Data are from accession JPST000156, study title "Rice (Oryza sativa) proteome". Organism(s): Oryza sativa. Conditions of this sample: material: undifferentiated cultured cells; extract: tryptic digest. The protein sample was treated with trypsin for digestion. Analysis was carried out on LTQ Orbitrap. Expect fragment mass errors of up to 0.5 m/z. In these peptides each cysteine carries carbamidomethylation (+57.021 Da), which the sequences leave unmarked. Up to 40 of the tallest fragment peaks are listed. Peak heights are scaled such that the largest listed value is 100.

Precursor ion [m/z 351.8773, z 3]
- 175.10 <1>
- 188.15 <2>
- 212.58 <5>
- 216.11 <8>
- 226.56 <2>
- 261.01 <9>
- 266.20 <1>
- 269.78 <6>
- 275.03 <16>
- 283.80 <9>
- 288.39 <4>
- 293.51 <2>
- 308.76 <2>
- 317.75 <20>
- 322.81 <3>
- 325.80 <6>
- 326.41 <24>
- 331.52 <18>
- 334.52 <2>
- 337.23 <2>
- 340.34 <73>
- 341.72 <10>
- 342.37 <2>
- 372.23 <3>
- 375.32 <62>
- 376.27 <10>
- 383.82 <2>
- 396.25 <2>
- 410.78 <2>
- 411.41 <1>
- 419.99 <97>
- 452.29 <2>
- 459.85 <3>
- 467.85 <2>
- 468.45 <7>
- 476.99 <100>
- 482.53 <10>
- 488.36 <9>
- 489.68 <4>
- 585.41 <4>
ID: TNRPPLSLR [firm, 99%]
Formula: C45H80N16O13
Theoretical neutral mass: 1052.6091 Da
Backbone bonds with an ion: 7 of 8
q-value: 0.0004
Neutral mass: 1052.610 Da
Assignments:
- 175.10 <1> (?)
- 188.15 <2> (?)
- 212.58 <5> (?)
- 216.11 <8> (b(2))
- 226.56 <2> (?)
- 261.01 <9> (?)
- 266.20 <1> (?)
- 269.78 <6> (?)
- 275.03 <16> (?)
- 283.80 <9> (b(5)²⁺)
- 288.39 <4> (y(2))
- 293.51 <2> (?)
- 308.76 <2> (?)
- 317.75 <20> (?)
- 322.81 <3> (?)
- 325.80 <6> (?)
- 326.41 <24> (?)
- 331.52 <18> (b(6)-H2O²⁺)
- 334.52 <2> (?)
- 337.23 <2> (?)
- 340.34 <73> (b(6)²⁺)
- 341.72 <10> (y(6)²⁺)
- 342.37 <2> (?)
- 372.23 <3> (b(3))
- 375.32 <62> (y(3))
- 376.27 <10> (y(3) iso1)
- 383.82 <2> (b(7)²⁺)
- 396.25 <2> (?)
- 410.78 <2> (?)
- 411.41 <1> (?)
- 419.99 <97> (y(7)²⁺)
- 452.29 <2> (b(4)-NH3)
- 459.85 <3> (?)
- 467.85 <2> (?)
- 468.45 <7> (?)
- 476.99 <100> (y(8)²⁺)
- 482.53 <10> (?)
- 488.36 <9> (y(4))
- 489.68 <4> (?)
- 585.41 <4> (y(5))